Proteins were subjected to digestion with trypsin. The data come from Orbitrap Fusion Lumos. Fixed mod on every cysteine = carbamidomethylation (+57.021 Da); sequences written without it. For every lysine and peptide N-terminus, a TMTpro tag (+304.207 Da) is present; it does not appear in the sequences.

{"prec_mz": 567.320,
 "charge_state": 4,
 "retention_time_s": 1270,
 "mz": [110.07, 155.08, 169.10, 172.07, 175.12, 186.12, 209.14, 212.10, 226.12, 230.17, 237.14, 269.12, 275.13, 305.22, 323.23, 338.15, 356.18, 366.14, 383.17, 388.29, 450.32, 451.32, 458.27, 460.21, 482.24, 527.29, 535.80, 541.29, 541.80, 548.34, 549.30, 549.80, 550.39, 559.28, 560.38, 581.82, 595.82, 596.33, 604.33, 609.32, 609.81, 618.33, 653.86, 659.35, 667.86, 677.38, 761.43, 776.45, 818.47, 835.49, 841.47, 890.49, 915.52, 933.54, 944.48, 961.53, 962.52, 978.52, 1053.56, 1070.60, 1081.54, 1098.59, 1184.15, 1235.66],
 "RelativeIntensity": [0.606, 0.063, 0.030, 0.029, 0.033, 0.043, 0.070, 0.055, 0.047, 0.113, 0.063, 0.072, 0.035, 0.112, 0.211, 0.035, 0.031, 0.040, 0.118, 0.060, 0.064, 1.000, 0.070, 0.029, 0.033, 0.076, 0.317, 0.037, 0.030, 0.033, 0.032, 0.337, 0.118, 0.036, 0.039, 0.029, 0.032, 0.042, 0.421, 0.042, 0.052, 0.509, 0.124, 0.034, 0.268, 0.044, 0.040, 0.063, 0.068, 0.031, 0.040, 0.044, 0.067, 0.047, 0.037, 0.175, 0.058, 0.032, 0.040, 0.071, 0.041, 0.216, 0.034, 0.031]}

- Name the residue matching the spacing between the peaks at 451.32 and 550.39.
  The difference is 99.07, which corresponds to valine (V), residue mass 99.07.

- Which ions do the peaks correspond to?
  451.32 y1 | 110.07 immonium H | 618.33 b9^2 | 549.80 b8^2 | 667.86 b10^2 | 1098.59 b8 | 961.53 b7 | 383.17 int. PGGGN | 550.39 y2 | 305.22 tag ion | 269.12 int. PGGG | 1070.60 a8 | 209.14 int. HV-CO | 458.27 y7-NH3^2 | 818.47 y6-NH3 | 915.52 y7-NH3 | 155.08 int. PG | 237.14 int. HV | 776.45 b5 | 212.10 int. PGG | 609.81 b9-NH3^2 | 933.54 a7 | 890.49 b6 | 609.32 b9-H2O^2 | 541.29 b8-NH3^2 | 275.13 int. HH | 659.35 b10-NH3^2 | 482.24 int. PGGGNV | 548.34 b3 | 1235.66 b9 | 172.07 int. GN | 460.21 int. NAHH

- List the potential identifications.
  - VGSLDNAHHVPGGGNVK: 99%

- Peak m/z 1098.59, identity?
  You are looking at b8 at m/z 1098.59, which corresponds to the first 8 residues (VGSLDNAH), charge 1+.

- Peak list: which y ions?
  y1 and y2.

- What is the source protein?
  Microtubule-associated protein 2 (Map2, P20357), residues 1741 to 1757.

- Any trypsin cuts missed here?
  No site was missed.